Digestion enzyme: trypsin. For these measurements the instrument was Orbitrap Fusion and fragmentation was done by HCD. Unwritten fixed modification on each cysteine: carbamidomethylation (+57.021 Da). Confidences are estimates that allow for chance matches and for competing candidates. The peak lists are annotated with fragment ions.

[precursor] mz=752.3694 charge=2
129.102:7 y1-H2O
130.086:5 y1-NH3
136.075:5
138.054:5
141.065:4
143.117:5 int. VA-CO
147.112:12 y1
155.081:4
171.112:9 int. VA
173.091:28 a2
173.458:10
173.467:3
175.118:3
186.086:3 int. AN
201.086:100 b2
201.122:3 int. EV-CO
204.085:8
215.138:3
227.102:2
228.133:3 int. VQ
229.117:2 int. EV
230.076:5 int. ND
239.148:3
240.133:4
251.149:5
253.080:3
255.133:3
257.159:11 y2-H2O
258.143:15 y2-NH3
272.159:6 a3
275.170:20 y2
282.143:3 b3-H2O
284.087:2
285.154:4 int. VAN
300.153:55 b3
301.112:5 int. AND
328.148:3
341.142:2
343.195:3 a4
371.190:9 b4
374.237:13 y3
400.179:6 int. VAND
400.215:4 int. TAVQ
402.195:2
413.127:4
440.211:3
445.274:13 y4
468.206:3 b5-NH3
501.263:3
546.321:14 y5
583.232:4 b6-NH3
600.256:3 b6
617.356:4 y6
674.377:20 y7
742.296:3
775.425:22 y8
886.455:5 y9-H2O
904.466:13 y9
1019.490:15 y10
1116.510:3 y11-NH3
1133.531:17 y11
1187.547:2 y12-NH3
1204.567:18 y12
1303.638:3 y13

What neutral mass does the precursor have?
In daltons, 1502.724, from (m/z − 1.00728) × 2.

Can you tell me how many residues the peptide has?
Residue count: 15.

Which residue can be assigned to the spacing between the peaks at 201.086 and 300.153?
Subtraction gives 99.067, which matches the residue mass of valine (V) (99.068).

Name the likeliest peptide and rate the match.
AEVANDETGATAVQK (0.99)

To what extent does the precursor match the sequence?
theoretical_mz=752.3679; error=+2.0 ppm.